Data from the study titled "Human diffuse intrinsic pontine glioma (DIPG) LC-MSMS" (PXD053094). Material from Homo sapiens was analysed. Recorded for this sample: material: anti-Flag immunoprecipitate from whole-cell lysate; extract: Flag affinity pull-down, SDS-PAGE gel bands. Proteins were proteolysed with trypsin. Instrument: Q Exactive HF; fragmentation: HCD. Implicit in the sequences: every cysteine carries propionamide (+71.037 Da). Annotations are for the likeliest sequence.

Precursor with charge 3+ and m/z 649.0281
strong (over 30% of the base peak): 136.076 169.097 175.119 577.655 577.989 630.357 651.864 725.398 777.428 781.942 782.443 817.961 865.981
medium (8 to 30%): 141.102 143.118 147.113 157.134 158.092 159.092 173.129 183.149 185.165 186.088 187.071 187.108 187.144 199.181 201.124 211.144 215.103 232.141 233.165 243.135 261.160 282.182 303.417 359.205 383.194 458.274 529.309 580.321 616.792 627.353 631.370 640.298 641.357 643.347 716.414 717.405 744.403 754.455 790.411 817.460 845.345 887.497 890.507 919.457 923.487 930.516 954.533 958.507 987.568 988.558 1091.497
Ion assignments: -
First choice: no confident match